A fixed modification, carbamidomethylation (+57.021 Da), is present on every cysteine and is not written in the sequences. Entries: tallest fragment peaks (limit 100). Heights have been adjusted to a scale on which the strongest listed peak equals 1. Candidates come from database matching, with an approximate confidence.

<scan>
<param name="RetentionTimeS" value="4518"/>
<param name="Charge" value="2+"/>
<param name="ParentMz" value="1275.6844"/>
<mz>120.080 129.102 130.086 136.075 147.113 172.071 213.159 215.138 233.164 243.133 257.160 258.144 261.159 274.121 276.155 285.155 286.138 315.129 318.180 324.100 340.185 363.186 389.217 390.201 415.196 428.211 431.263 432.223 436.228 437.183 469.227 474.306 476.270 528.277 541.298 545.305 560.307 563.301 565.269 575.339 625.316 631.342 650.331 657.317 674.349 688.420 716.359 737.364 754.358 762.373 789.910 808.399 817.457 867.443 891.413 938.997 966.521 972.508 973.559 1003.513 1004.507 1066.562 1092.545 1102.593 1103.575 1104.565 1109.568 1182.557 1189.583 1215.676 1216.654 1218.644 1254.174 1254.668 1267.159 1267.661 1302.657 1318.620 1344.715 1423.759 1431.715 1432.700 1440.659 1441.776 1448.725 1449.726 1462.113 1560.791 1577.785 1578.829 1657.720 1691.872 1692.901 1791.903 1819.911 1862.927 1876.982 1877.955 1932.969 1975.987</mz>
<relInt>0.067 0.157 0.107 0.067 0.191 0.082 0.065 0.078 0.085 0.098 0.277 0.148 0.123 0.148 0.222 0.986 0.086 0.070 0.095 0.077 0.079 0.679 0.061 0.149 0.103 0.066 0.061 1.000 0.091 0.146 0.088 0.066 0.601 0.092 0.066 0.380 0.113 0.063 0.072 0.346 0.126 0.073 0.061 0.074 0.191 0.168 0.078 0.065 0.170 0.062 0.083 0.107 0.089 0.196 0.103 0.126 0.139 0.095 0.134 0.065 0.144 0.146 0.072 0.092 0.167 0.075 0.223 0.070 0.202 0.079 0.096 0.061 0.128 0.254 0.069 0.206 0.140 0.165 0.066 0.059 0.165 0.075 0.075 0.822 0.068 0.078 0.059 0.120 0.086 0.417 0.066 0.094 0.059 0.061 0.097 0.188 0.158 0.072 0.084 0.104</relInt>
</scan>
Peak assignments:
m/z 147.11: y1 +K
m/z 276.16: y2 +E
m/z 363.19: y3 +S
m/z 476.27: y4 +I
m/z 575.34: y5 +V
m/z 688.42: y6 +I
m/z 817.46: y7 +E
m/z 973.56: y9 +GV
m/z 1102.59: y10 +E
m/z 1215.68: y11 +L
m/z 1344.72: y12 +E
m/z 1441.78: y13 +P
m/z 1578.83: y14 +H
m/z 789.91: y14++
m/z 1876.98: y17 +GQI
m/z 939.00: y17++
m/z 1003.51: y18++ +E
m/z 1218.64: y22++
m/z 172.07: b2 +(+43.01)-AG
m/z 285.16: b3 +L
m/z 432.22: b4 +F
m/z 545.31: b5 +L
m/z 674.35: b6 +E
m/z 972.51: b9 +GQI
m/z 1109.57: b10 +H
m/z 1448.73: b13 +PEL
m/z 1577.79: b14 +E
m/z 867.44: b16++ +GV
m/z 1862.93: b17 +E
m/z 1975.99: b18 +I
m/z 129.10: y1-H2O
m/z 130.09: y1-NH3
m/z 258.14: y2-H2O
m/z 1423.76: y13-H2O
m/z 1092.55: b10-NH3
m/z 1189.58: b11-NH3
m/z 1318.62: b12-NH3
m/z 1431.72: b13-NH3
m/z 716.36: b13-NH3++
m/z 257.16: a3
m/z 1267.16: prec-NH3++
m/z 213.16: int IV
m/z 215.14: int LE-CO
m/z 233.16: int LF-CO
m/z 243.13: int LE
m/z 261.16: int LF
m/z 286.14: int EGV
m/z 315.13: int EGQ
m/z 318.18: int GLF
m/z 340.19: int PEL
m/z 390.20: int FLE
m/z 428.21: int LEGQ
m/z 431.26: int GLFL
m/z 436.23: int GQIH
m/z 469.23: int PELE
m/z 625.32: int PELEGV
m/z 120.08: F immonium
m/z 1449.73: b13 isotope
Rank 1: (+43.01)-AGLFLEGQIHPELEGVEIVISEK
Match probability: 90%
Mass error: +6.5 ppm
Measured neutral mass: 2549.354 Da

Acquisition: Species: Homo sapiens. Conditions of this sample: clinical group: histologically normal; time: fetal; material: testis; extract: basic reversed-phase peptide fractionation; method: basic reversed-phase fractionation, LTQ Orbitrap Elite; fraction: 10. Digestion: trypsin. Spectra were acquired by HCD fragmentation.